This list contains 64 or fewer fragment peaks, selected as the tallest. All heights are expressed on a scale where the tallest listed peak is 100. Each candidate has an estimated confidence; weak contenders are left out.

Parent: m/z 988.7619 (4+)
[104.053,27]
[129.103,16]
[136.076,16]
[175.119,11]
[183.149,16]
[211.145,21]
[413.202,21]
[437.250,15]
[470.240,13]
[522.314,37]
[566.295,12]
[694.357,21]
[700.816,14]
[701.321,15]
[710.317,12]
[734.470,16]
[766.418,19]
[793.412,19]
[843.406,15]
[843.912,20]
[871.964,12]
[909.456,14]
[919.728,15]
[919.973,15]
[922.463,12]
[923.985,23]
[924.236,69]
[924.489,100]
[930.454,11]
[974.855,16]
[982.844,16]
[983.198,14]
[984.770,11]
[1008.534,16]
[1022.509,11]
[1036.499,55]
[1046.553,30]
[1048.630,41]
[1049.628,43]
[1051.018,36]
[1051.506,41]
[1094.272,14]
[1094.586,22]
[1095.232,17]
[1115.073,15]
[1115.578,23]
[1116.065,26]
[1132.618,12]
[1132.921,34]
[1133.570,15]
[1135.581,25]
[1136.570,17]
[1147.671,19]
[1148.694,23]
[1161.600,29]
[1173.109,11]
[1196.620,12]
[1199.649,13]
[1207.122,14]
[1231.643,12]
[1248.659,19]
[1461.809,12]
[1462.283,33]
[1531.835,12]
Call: no reliable match

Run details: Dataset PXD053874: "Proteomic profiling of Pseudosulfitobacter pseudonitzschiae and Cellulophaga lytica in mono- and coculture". The study covers Cellulophaga lytica and Pseudosulfitobacter pseudonitzschiae. The proteins had been digested by trypsin. Mass spectrometer: Orbitrap Exploris 480. Fragmentation method: HCD.